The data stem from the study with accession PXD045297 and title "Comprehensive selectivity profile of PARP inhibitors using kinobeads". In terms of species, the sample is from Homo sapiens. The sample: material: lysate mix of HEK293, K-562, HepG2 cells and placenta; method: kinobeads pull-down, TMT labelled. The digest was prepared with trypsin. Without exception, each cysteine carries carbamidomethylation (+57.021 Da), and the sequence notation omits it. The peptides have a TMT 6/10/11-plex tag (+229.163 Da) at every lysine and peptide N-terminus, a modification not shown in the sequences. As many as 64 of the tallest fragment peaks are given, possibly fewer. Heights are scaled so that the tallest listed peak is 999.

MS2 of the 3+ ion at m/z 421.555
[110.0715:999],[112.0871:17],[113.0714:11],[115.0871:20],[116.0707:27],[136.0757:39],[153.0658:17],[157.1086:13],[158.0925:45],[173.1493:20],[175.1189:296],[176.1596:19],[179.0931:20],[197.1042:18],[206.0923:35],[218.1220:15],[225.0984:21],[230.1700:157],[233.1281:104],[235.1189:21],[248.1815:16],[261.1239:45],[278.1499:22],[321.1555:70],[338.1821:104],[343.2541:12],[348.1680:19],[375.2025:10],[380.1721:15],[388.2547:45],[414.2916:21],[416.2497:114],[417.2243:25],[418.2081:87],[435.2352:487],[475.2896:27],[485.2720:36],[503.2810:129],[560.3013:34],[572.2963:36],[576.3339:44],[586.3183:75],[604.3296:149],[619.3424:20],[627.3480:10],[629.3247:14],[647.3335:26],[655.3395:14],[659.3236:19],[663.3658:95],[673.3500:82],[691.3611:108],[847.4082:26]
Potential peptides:
- WSTSHPYR (99%)
Modified residues: only the fixed ones
Theoretical neutral mass: 1261.6407 Da
Explained intensity: 90%
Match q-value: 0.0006
Measured neutral mass: 1261.643 Da
Residues whose order the peaks leave open: none
Labelled peaks:
Imm-H: 110.0715
Imm-R-17: 112.0871
Imm-Y: 136.0757
y1-18: 157.1086
y1-17: 158.0925
y1: 175.1189
internal SH-28: 197.1042
y3^2: 218.1220
internal SH: 225.0984
cleaved tag: 230.1700
internal PY-28: 233.1281
internal HP: 235.1189
internal PY: 261.1239
y2-17: 321.1555
y2: 338.1821
a1: 388.2547
b1: 416.2497
y3-18: 417.2243
y3-17: 418.2081
y3: 435.2352
a2: 475.2896
b2-18: 485.2720
b2: 503.2810
y4: 572.2963
a3: 576.3339
b3-18: 586.3183
b3: 604.3296
y5: 659.3236
a4: 663.3658
b4-18: 673.3500
b4: 691.3611
y7: 847.4082